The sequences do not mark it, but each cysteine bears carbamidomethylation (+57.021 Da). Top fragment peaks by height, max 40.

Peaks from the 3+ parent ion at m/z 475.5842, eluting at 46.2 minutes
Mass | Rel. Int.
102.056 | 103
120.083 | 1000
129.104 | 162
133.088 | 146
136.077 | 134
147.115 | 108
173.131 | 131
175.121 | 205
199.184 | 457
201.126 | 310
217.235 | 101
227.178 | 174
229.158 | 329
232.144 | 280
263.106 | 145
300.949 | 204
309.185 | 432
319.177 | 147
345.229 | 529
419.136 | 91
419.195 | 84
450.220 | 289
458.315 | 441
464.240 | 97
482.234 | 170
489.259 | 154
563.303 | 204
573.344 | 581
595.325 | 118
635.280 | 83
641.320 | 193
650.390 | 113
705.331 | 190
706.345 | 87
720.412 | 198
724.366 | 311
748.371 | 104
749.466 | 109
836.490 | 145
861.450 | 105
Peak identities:
y1 175.121
y2 232.144
y3 345.229
y4 458.315
y5 573.344
y6 720.412
b4 489.259
b6 705.331
immonium E 102.056
immonium F 120.083
Best candidate: KM[Oxidation]NVSEFDILGR (confidence 99%)
Elemental formula: C61H101N17O20S; Calculated mass: 1423.7130 Da; Share of listed intensity explained: 41%; Bond coverage: 7 of 11; Source protein: DNA topoisomerase 4 subunit A (parC, A0AAW9JUK9); Residues: 725-736; Neutral mass: 1423.731 Da; Order not shown by the fragments: K1-V4, S5-E6

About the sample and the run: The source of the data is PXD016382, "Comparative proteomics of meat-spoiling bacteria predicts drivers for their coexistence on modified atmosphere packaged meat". Sample conditions: material: bacterial cells; medium: meat simulation medium; time: exponential growth phase. The peptides come from proteins digested with trypsin. Fragmentation by HCD; spectra measured on Q Exactive HF-X.